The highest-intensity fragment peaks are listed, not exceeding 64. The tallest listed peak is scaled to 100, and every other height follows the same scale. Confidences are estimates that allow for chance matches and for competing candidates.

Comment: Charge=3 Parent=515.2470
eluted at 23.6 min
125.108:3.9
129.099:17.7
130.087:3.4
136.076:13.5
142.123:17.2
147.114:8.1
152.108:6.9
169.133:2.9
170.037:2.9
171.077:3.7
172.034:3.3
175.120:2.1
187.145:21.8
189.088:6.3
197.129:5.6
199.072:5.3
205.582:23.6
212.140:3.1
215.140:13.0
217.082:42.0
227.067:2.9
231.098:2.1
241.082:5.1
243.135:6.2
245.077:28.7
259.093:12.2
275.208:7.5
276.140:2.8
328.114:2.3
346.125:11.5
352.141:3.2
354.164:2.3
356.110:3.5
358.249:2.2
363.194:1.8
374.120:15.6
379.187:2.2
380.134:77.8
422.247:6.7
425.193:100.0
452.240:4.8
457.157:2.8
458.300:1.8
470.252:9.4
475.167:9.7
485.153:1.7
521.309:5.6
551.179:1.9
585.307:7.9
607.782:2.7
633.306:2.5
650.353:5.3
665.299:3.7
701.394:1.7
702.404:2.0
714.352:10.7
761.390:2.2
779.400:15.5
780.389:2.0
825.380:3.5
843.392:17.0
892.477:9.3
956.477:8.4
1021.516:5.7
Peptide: LTDEEIEEYM[Oxidation]KK (confidence 99%)
PTMs: oxidation on M10; Explained intensity: 34%; Cleavages seen: 9 of 11; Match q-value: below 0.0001; Precursor neutral mass: 1542.719 Da; Residues whose order the peaks leave open: L1-T2
Ion assignments:
mz,ion
130.087,y1-NH3
136.076,imm. Y
147.114,y1
187.145,a2
197.129,b2-H2O
215.140,b2
275.208,y2
328.114,int TDE-H2O
346.125,int TDE
356.110,int DEE-H2O
374.120,int DEE
422.247,y3
475.167,int TDEE
521.309,y4-CH4SO
585.307,y4
607.782,y9^2+
650.353,y5-CH4SO
665.299,y10^2+
714.352,y5
779.400,y6-CH4SO
825.380,y6-H2O
843.392,y6
892.477,y7-CH4SO
956.477,y7
1021.516,y8-CH4SO

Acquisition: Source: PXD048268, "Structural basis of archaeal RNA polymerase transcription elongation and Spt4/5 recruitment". The sample was taken from Pyrococcus furiosus. The sample: material: His-tag affinity eluate from cell lysate; genotype: His-tagged rpoD (RNA polymerase subunit D); treatment: pulldown bait: His-tagged RNA polymerase; time: 12 hours growth; medium: half-strength SME with yeast extract, peptone, pyruvate; setting: 95 °C, anaerobic. Digestion enzyme: trypsin. For these measurements the instrument was Q Exactive HF.